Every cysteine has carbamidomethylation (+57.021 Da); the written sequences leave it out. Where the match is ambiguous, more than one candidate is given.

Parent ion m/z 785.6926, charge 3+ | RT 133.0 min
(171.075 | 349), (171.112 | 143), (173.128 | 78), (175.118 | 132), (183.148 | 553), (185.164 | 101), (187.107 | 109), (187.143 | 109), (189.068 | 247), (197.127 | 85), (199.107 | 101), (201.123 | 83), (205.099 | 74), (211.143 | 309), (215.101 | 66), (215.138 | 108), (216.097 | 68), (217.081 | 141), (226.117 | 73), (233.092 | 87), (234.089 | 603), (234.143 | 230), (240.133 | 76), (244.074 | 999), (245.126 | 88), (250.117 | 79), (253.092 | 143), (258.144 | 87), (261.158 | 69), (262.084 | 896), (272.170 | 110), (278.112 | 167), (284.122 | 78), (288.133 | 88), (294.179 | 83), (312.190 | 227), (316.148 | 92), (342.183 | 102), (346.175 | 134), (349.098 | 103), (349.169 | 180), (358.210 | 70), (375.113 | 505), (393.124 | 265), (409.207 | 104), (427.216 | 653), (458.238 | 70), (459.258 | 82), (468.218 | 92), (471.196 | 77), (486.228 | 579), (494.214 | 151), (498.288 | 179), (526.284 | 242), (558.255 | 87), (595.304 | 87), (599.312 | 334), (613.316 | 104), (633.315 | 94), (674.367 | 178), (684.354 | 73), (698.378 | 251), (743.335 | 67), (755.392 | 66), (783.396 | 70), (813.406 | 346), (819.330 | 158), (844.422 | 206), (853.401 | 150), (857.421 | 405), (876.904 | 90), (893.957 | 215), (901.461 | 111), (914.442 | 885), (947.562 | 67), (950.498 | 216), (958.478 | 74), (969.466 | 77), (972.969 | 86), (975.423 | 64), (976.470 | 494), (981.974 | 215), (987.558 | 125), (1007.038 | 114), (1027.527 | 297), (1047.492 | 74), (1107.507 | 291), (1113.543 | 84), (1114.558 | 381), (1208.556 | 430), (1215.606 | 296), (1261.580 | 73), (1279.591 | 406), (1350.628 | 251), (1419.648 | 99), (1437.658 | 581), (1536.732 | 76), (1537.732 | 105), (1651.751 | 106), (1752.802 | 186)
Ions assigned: 234.143 = y2 +SK; 349.169 = y3 +D; 486.228 = y4 +H; 599.312 = y5 +L; 698.378 = y6 +V; 813.406 = y7 +D; 976.470 = y8 +Y; 1107.507 = y9 +M; 1208.556 = y10 +T; 1279.591 = y11 +A; 1350.628 = y12 +A; 1437.658 = y13 +S; 1536.732 = y14 +V; 1651.751 = y15 +D; 1752.802 = y16 +T; 876.904 = y16^2; 981.974 = y18^2 +PI; 1047.492 = y19^2 +M; 262.084 = b2 +CT; 393.124 = b3 +M; 819.330 = b7; 468.218 = y4-H2O; 1261.580 = y11-H2O; 1419.648 = y13-H2O; 972.969 = y18-H2O^2; 244.074 = b2-H2O; 375.113 = b3-H2O; 234.089 = a2; 183.148 = PI-CO internal; 187.107 = VS internal; 187.143 = IT-CO internal; 197.127 = IT-H2O internal; 211.143 = PI internal; 215.101 = DV internal; 215.138 = IT internal; 217.081 = TD internal; 240.133 = VSA-H2O internal; 253.092 = HD internal; 258.144 = VSA internal; 294.179 = PIT-H2O internal; 312.190 = PIT internal; 316.148 = TDV internal; 342.183 = MPI internal; 427.216 = PITD internal; 526.284 = PITDV internal; 613.316 = PITDVS internal; 1537.732 = y14 M+1
Assignment: CTMPITDVSAATMYDVLHDSK
Confidence: near certain, 99%
Close rivals: none close
Chemical formula: C99H159N25O35S3; Calculated monoisotopic mass: 2354.0593 Da; Mass error: -1.4 ppm; Share of listed intensity explained: 62%; Bond coverage: 17 of 20; Taxon: Sparus aurata; Neutral mass: 2354.056 Da; Stretches of unproven order: C1-T2, P4-I5, S20-K21

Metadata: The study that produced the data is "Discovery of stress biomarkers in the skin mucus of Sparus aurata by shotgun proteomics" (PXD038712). The analysed material came from Sparus aurata. The sample: material: skin mucus; treatment: hypoxia. For digestion, trypsin was used. Instrument: Q Exactive.